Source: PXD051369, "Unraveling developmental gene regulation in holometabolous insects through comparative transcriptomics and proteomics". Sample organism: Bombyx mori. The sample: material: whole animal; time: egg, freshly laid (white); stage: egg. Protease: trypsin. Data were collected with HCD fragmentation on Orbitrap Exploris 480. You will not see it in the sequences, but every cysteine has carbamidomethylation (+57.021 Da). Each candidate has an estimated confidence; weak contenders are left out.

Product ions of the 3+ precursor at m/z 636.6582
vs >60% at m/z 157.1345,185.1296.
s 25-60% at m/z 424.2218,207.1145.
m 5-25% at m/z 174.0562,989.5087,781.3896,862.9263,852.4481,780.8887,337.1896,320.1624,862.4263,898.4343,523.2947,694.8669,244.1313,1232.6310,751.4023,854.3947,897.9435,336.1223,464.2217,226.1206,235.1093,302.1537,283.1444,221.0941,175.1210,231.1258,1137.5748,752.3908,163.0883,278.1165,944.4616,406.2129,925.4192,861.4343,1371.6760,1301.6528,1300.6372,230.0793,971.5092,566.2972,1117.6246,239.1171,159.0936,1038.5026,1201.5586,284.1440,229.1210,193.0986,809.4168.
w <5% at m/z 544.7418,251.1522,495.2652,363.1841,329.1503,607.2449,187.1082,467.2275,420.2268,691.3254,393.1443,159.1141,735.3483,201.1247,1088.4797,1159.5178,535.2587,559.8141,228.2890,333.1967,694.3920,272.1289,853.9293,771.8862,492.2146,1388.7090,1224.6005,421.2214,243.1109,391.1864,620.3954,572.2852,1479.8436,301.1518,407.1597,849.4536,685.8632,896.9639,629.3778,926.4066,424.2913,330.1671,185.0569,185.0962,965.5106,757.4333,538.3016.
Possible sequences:
1. IAYGDGVDKHTDLVSW(kyn)K (90%)
Mods: oxidation to kynurenine on W16
Mass error: +5.4 ppm
Protein match: Low molecular mass lipoprotein PBMHP-12 (P09335)
Residues: 137-153
Species: Bombyx mori
Measured neutral mass: 1906.953 Da
Fragment matches:
* 157.1345 = a2+
* 159.0936 = imm(W)
* 159.1141 = int. VS-CO
* 185.1296 = b2+
* 187.1082 = int. VS
* 193.0986 = int. YG-CO
* 201.1247 = int. DL-CO
* 207.1145 = int. AY-CO
* 221.0941 = int. YG
* 229.1210 = int. DL
* 230.0793 = int. GDG
* 235.1093 = int. AY
* 239.1171 = int. HT
* 244.1313 = int. DK
* 278.1165 = int. SW(kyn)
* 320.1624 = y2-NH3+
* 329.1503 = int. GDGV
* 330.1671 = int. TDL
* 336.1223 = int. YGD
* 337.1896 = y2+
* 393.1443 = int. YGDG
* 406.2129 = y3-H2O+
* 407.1597 = int. AYGD
* 424.2218 = y3+
* 467.2275 = int. HTDL
* 495.2652 = y8++
* 523.2947 = y4+
* 685.8632 = y12-H2O++
* 694.8669 = y12++
* 751.4023 = y6+
* 752.3908 = y13++
* 771.8862 = y14-H2O++
* 780.8887 = y14++
* 781.3896 = y14++ iso1
* 852.4481 = y7+
* 862.4263 = y15++
* 862.9263 = y15++ iso1
* 897.9435 = y16++
* 971.5092 = y8-H2O+
* 989.5087 = y8+
* 1038.5026 = b10-H2O+
* 1117.6246 = y9+
* 1232.6310 = y10+
* 1371.6760 = y12-NH3+
* 1388.7090 = y12+